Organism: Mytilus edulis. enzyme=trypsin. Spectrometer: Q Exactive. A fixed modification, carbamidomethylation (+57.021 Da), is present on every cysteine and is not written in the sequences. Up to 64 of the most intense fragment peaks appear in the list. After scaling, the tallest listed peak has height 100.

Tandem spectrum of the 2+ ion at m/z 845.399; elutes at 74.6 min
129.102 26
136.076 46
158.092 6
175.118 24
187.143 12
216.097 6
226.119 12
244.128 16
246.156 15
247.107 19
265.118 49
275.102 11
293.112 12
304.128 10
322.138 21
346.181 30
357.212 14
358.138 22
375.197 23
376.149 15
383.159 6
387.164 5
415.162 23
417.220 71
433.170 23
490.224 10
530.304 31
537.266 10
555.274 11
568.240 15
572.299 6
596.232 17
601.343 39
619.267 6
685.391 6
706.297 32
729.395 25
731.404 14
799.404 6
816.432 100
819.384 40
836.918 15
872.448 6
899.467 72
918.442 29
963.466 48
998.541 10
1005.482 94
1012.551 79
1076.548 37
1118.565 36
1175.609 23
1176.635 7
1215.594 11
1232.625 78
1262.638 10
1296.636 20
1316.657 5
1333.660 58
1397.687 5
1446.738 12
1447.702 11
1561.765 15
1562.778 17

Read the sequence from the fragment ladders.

The precursor at m/z 845.399, charge 2+, has a neutral mass of 1688.783 Da.

y series, read from the C-terminus, beginning at water plus a proton (19.018):
y1 175.118: +156.100 = R
y3 346.181: +171.063 = tentatively G + N, order unknown
y4 417.220: +71.039 = A
y5 530.304: +113.084 = L/I
y6 601.343: +71.039 = A
y7 729.395: +128.052 = Q
y8 816.432: +87.037 = S
y9 963.466: +147.034 = M(+15.99)
y10 1076.548: +113.082 = L/I
y12 1296.636: +220.088 = tentatively G + Y, order unknown
y13 1397.687: +101.051 = T
Gap from the last y ion to MH+: 292.10 = tentatively E + Y, order unknown

What the steps support is [gap 292.10]T[gap 220.088]LM[Oxidation]SQALA[gap 171.063]R; they leave the rest open. L is written for L/I.

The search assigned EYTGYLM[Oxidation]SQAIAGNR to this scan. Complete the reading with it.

292.10 = EY (calculated 292.106)
220.088 = GY (calculated 220.085)
171.063 = GN (calculated 171.064)
The peptide's calculated mass is 1688.783 Da.

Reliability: firm
Identified fragments: 136.08 [immonium Y] | 158.09 [y1-NH3] | 175.12 [y1] | 265.12 [a2] | 275.10 [b2-H2O] | 293.11 [b2] | 304.13 [int. YTG-H2O] | 322.14 [int. YTG] | 346.18 [y3] | 376.15 [b3-H2O] | 417.22 [y4] | 433.17 [b4-H2O] | 530.30 [y5] | 596.23 [b5-H2O] | 601.34 [y6] | 729.40 [y7] | 799.40 [y8-NH3] | 816.43 [y8] | 899.47 [y9-CH4SO] | 963.47 [y9] | 1012.55 [y10-CH4SO] | 1076.55 [y10] | 1175.61 [y11-CH4SO] | 1296.64 [y12] | 1397.69 [y13]